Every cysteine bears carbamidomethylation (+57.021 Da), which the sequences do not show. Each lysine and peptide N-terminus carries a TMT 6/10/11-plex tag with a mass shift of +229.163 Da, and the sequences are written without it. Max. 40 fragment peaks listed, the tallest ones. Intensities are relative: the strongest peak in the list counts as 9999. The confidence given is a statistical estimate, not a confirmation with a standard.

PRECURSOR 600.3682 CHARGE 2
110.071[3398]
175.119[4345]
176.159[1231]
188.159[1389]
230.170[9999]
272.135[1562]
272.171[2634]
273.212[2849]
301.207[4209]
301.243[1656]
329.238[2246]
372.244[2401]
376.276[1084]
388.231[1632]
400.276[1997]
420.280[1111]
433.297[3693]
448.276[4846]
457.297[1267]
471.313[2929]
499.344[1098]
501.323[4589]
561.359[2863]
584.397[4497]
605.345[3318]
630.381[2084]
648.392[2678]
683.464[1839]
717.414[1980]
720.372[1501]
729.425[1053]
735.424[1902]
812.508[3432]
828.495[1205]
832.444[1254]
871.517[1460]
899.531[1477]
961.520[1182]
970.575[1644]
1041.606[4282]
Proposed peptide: AAVLVEVNR
Confidence: 99%
Mods: only the fixed ones | Elemental formula: C50[13C]4H95N14[15N]O15 | Monoisotopic mass: 1198.7237 Da | Precursor mass error: -1.5 ppm | Order taken from the database: V7-N8
Matched peaks: 175.119 = y1+, 388.231 = y3+, 729.425 = y6+, 828.495 = y7+, 899.531 = y8+, 301.207 = b1+, 372.244 = b2+, 471.313 = b3+, 584.397 = b4+, 683.464 = b5+, 812.508 = b6+, 272.135 = y2-NH3+, 273.212 = a1+, 230.170 = whole tag

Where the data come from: enzyme=trypsin. Data acquired on Orbitrap Fusion Lumos.